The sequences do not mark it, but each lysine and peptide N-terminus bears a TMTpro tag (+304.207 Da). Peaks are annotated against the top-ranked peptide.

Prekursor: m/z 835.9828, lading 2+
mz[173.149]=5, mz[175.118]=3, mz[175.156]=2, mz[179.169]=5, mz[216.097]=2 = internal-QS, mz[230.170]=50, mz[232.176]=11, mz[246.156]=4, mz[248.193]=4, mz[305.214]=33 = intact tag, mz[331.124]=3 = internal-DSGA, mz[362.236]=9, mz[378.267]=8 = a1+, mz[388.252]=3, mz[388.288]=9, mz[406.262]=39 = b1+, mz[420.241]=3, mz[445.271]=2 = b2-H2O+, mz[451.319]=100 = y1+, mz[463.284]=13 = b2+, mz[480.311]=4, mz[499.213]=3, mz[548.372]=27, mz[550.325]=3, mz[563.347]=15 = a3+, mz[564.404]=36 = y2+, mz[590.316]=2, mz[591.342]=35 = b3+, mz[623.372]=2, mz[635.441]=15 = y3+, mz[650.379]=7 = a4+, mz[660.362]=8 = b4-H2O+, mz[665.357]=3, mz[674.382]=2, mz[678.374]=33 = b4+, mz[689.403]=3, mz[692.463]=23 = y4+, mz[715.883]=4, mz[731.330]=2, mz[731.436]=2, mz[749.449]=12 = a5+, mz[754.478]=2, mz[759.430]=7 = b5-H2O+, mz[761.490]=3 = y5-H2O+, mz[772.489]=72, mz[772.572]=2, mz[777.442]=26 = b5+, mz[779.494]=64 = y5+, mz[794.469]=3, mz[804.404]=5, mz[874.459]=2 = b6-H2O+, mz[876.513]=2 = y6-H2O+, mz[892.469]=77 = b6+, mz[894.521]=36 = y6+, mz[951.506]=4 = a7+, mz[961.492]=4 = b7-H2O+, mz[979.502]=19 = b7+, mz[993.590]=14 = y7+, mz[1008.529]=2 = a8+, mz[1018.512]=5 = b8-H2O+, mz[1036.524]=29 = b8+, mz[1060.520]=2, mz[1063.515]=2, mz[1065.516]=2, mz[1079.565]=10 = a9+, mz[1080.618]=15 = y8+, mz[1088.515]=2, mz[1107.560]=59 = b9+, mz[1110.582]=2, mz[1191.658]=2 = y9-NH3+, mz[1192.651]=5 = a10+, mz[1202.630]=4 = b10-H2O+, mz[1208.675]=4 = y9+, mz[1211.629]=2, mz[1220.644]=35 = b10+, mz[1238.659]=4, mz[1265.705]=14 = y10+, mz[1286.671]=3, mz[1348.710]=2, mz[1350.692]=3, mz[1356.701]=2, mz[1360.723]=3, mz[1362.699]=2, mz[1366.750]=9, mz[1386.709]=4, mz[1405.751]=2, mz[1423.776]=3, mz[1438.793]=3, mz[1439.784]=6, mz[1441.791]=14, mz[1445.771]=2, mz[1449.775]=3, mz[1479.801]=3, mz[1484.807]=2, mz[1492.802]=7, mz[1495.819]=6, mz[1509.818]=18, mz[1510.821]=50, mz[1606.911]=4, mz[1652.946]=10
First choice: TGQSVDSGAIK (firm)
Chemical formula: C59[13C]14H125N15[15N]4O24 | Calculated monoisotopic mass: 1669.9496 Da | Error: +0.9 ppm | Explained intensity: 66% | Backbone bonds with an ion: 10 of 10 | Protein: Golgi-associated PDZ and coiled-coil motif-containing protein (Gopc, Q8BH60) | Measured neutral mass: 1669.951 Da | Order not shown by the fragments: none

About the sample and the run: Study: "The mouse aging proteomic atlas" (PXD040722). The biological material was derived from Mus musculus. Experimental condition: strain: C57BL/6J; genotype: wild type; mixed in run: ages 6, 15, 24 and 30 months. Cleavage enzyme: trypsin. Mass spectrometer: Orbitrap Fusion Lumos.